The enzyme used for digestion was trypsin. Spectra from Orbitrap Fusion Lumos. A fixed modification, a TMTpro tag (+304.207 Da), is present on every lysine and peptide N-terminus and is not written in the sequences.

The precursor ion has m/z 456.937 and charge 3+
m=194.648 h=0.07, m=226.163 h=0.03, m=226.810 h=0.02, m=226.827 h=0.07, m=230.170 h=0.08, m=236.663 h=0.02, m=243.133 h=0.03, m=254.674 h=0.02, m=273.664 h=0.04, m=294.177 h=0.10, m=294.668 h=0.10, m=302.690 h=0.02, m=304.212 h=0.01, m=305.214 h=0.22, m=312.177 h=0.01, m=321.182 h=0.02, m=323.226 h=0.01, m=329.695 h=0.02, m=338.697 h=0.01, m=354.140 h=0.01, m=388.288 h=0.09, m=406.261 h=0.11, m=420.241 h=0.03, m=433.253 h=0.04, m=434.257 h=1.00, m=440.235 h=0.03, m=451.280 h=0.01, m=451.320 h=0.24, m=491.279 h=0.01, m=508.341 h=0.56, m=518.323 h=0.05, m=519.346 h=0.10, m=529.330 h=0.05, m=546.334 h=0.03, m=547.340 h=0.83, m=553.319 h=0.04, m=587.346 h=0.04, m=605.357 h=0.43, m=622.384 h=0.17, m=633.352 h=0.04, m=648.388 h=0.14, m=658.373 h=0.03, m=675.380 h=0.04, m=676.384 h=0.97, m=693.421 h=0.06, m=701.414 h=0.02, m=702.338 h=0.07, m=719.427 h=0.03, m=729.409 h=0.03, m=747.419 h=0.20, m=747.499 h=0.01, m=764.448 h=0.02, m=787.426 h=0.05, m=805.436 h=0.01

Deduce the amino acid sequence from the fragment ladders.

Precursor record: m/z 456.937 | charge 3+ | neutral mass 1367.789 Da.

The y ions, taken from the C-terminus, build up from water plus a proton (19.018):
y1 451.320: +432.302 = K(+304.21)
y2 508.341: +57.021 = G
y3 622.384: +114.043 = N
y4 693.421: +71.037 = A
Delta mass, final y ion to intact peptide (MH+): 675.38 = a gap of unknown composition

b-ion ladder, read starting at the N-terminus, from a single proton (1.007):
b1 434.257: +433.250 = E with the terminal +304.21
b2 547.340: +113.083 = L/I
b3 676.384: +129.044 = E
b4 747.419: +71.035 = A
Step from the last b ion to MH+ less water: 603.37 = a gap of unknown composition

Peptide match ELEANGK; calc. mass 1367.791 Da. Note that the steps do not separate L from I.

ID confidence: 99%
Marked peaks: y1^2 at 226.163; internal LE at 243.133; y2^2 at 254.674; intact tag at 305.214; y4-NH3^2 at 338.697; a1 at 406.261; b1 at 434.257; y1 at 451.320; y2 at 508.341; a2 at 519.346; b2-H2O at 529.330; b2 at 547.340; y3-NH3 at 605.357; y3 at 622.384; a3 at 648.388; b3-H2O at 658.373; b3 at 676.384; y4 at 693.421; a4 at 719.427; b4-H2O at 729.409; b4 at 747.419; y5-NH3 at 805.436